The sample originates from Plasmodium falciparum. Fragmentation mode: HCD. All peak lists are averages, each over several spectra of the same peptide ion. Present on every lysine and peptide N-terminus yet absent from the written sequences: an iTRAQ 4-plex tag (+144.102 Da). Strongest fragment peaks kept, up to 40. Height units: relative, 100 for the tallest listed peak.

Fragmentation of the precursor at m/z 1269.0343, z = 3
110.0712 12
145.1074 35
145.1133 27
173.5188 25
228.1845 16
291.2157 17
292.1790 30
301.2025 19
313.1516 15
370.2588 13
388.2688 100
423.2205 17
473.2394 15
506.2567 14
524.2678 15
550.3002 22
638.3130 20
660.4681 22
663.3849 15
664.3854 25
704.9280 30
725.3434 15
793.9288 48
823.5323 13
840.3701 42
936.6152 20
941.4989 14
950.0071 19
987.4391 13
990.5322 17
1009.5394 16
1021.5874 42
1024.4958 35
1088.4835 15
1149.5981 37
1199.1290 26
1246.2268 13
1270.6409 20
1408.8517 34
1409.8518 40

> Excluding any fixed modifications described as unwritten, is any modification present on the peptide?
No reportable modification.

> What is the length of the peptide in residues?
27 residues.

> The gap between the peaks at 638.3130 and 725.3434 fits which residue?
The spacing of 87.0304 matches serine (S), whose residue mass is 87.0320.

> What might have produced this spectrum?
* FMTNSDFTLIKPQSVWNVPIFDIYKPK (firm, 99%)

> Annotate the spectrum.
291.2157 = y_1, 388.2688 = y_2, 660.4681 = y_3, 823.5323 = y_4, 936.6152 = y_5, 1408.8517 = y_9, 704.9280 = y_9²⁺, 1246.2268 = y_17²⁺, 1409.8518 = y_20²⁺, 292.1790 = b_1, 423.2205 = b_2, 524.2678 = b_3, 638.3130 = b_4, 725.3434 = b_5, 840.3701 = b_6, 987.4391 = b_7, 1088.4835 = b_8, 793.9288 = b_11²⁺, 950.0071 = b_14²⁺, 1149.5981 = b_17²⁺, 1199.1290 = b_18²⁺, 370.2588 = y_2-H2O, 506.2567 = b_3-H2O, 941.4989 = b_14-NH3²⁺, 990.5322 = b_15-H2O²⁺, 313.1516 = int PQS, 473.2394 = int PIFD, 664.3854 = int DIYK, 145.1074 = whole tag

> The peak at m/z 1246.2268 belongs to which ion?
Ion: y_17²⁺. m/z: 1246.2268. Corresponds to the last 17 residues (KPQSVWNVPIFDIYKPK), charge 2+.

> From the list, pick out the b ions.
b1, b2, b3, b4, b5, b6, b7, b8, b11, b14, b17 and b18.